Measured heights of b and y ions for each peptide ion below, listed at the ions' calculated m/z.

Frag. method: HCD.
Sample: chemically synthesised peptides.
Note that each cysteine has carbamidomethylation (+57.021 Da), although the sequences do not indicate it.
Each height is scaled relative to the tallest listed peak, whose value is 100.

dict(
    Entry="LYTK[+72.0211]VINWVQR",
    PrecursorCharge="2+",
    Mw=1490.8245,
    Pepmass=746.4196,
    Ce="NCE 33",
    mzs=[175.119, 277.155, 303.178, 378.202, 402.246, 588.325, 702.368, 815.452, 914.521, 1114.637, 1215.684],
    intensities=[83, 32, 31, 9, 35, 21, 52, 100, 83, 16, 33],
    assignment=["y1", "b2", "y2", "b3", "y3", "y4", "y5", "y6", "y7", "y8", "y9"]
)

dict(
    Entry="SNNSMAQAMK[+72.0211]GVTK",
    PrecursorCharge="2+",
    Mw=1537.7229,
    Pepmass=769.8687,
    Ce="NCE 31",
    mzs=[147.113, 202.082, 248.160, 316.125, 347.229, 403.157, 404.250, 534.198, 568.794, 604.366, 605.235, 669.331, 726.353, 733.293, 735.407, 804.331, 806.444, 934.503, 935.371, 1005.540, 1136.580, 1223.612, 1291.577, 1337.655],
    intensities=[38, 100, 40, 23, 9, 43, 59, 3, 1, 43, 6, 2, 1, 1, 45, 3, 50, 40, 1, 87, 28, 23, 1, 7],
    assignment=["y1", "b2", "y2", "b3", "y3", "b4", "y4", "b5", "y10 2+", "y5", "b6", "y12 2+", "y13 2+", "b7", "y6", "b8", "y7", "y8", "b9", "y9", "y10", "y11", "b12", "y12"]
)

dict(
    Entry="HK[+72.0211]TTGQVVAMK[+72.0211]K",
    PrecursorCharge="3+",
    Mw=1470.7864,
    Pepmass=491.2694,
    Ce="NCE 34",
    mzs=[147.113, 324.691, 338.182, 347.229, 363.182, 412.717, 439.230, 478.269, 540.278, 549.307, 597.299, 648.375, 725.358, 747.443, 824.426],
    intensities=[27, 4, 42, 59, 4, 4, 10, 38, 18, 100, 19, 53, 95, 13, 30],
    assignment=["y1", "y5 2+", "b2", "y2", "b6 2+", "b7 2+", "b3", "y3", "b4", "y4", "b5", "y5", "b6", "y6", "b7"]
)

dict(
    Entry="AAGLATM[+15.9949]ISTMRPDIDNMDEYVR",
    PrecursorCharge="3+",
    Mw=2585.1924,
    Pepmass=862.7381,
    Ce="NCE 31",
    mzs=[143.081, 175.119, 200.103, 274.187, 313.187, 384.224, 437.251, 485.272, 566.293, 610.810, 632.307, 635.274, 659.336, 681.320, 683.801, 745.391, 761.851, 773.392, 812.361, 827.372, 877.895, 921.411, 926.404, 933.471, 977.953, 1010.960, 1041.431, 1051.471, 1075.482, 1101.995, 1137.514, 1154.515, 1222.566, 1258.085, 1269.542, 1366.594],
    intensities=[29, 24, 100, 2, 35, 8, 4, 4, 32, 1, 7, 1, 3, 5, 1, 4, 9, 1, 3, 6, 28, 94, 31, 1, 68, 1, 9, 25, 1, 59, 54, 14, 8, 2, 1, 4],
    assignment=["b2", "y1", "b3", "y2", "b4", "b5", "y3", "b6", "y4", "b12 2+", "b7", "y10 2+", "b13 2+", "y5", "y11 2+", "b8", "y12 2+", "b15 2+", "y6", "y13 2+", "y14 2+", "y15 2+", "y7", "b10", "y16 2+", "b19 2+", "y8", "y17 2+", "b20 2+", "y18 2+", "y19 2+", "y9", "y21 2+", "y22 2+", "y10", "y11"]
)

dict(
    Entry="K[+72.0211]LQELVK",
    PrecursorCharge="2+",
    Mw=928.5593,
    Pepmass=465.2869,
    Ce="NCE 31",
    mzs=[147.113, 246.181, 314.207, 359.265, 365.229, 442.266, 488.308, 571.309, 616.366, 684.393, 729.451, 783.461],
    intensities=[100, 33, 29, 20, 2, 22, 31, 19, 97, 15, 62, 5],
    assignment=["y1", "y2", "b2", "y3", "y6 2+", "b3", "y4", "b4", "y5", "b5", "y6", "b6"]
)

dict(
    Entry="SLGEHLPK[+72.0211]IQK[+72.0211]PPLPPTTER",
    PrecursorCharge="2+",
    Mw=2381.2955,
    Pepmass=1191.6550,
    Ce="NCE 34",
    mzs=[175.119, 258.145, 524.246, 637.330, 700.362, 934.499, 1007.552, 1207.668, 1335.727, 1745.980],
    intensities=[16, 12, 100, 63, 56, 17, 88, 16, 18, 79],
    assignment=["y1", "b3", "b5", "b6", "y6", "b8", "y9", "y10", "y11", "y14"]
)

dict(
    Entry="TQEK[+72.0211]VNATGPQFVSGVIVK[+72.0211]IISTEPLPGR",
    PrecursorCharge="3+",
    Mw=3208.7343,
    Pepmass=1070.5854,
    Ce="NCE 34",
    mzs=[175.119, 230.114, 232.140, 329.193, 359.156, 385.214, 442.277, 539.330, 559.272, 658.341, 668.373, 687.338, 736.873, 769.420, 772.384, 843.421, 856.452, 858.434, 914.976, 944.468, 969.536, 1001.490, 1082.620, 1226.601, 1282.737, 1373.670, 1381.805, 1472.738, 1494.889, 1616.792, 1650.979, 1715.860, 1738.011, 1837.079],
    intensities=[48, 19, 3, 84, 15, 13, 5, 100, 27, 21, 31, 19, 8, 33, 15, 16, 76, 11, 3, 11, 69, 4, 47, 14, 46, 6, 30, 4, 21, 4, 9, 4, 14, 5],
    assignment=["y1", "b2", "y2", "y3", "b3", "y7 2+", "y4", "y5", "b4", "b5", "y6", "b12 2+", "b13 2+", "y7", "b6", "b7", "y8", "b16 2+", "b17 2+", "b8", "y9", "b9", "y10", "b11", "y11", "b12", "y12", "b13", "y13", "b15", "y15", "b16", "y16", "y17"]
)

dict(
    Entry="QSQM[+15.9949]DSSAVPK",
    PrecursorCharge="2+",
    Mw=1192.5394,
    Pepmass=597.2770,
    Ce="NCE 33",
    mzs=[147.113, 216.098, 244.166, 343.234, 344.156, 491.192],
    intensities=[54, 24, 74, 10, 8, 100],
    assignment=["y1", "b2", "y2", "y3", "b3", "b4"]
)